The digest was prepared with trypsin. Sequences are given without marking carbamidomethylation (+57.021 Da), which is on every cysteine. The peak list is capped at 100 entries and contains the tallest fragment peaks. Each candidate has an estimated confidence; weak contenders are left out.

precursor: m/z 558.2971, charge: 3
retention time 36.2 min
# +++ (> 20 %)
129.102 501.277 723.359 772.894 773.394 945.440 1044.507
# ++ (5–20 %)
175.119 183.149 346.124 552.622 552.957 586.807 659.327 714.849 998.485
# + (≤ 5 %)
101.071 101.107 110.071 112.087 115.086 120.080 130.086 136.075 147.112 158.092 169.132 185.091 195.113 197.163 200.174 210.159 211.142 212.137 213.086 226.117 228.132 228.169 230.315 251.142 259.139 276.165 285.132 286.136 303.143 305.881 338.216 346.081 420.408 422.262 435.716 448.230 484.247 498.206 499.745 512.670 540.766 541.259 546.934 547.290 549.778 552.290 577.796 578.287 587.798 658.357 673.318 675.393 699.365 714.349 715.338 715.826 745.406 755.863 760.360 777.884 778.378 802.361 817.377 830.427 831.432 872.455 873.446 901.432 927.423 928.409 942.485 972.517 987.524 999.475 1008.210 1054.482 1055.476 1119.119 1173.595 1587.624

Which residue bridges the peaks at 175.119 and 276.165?
Gap: 101.046 | Match: threonine (T) | Residue mass: 101.048

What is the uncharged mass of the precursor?
The m/z less the proton mass (1.00728), all multiplied by 3, is 1671.869 Da.

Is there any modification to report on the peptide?
None to report.

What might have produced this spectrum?
KVQYRPVEGDPQTR - secure, 99%

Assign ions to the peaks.
101.071 is imm(Q), 101.107 is a1, 112.087 is imm(R-NH3), 136.075 is imm(Y), 158.092 is y1-NH3, 175.119 is y1, 185.091 is int(DP-CO), 200.174 is a2, 210.159 is b2-H2O, 211.142 is b2-NH3, 213.086 is int(DP), 226.117 is int(PQ), 228.132 is int(VQ), 228.169 is b2, 251.142 is y4++, 259.139 is y2-NH3, 276.165 is y2, 338.216 is b3-H2O, 448.230 is int(QYR), 484.247 is y4-NH3, 499.745 is y9++, 501.277 is y4, 552.290 is prec-H2O+++, 552.622 is prec-NH3+++, 552.957 is prec-NH3+++ 13C, 577.796 is y10++, 578.287 is b10-NH3++, 586.807 is b10++, 658.357 is b5-NH3, 659.327 is y11++, 673.318 is y6, 675.393 is b5, 699.365 is b12++, 714.349 is y12-H2O++, 714.849 is y12-NH3++, 723.359 is y12++, 772.894 is y13++, 773.394 is y13++ 13C, 802.361 is y7, 901.432 is y8, 998.485 is y9

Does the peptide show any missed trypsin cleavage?
1 skipped, after K1.

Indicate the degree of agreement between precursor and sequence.
Calculated m/z: 558.2970; error: +0.1 ppm.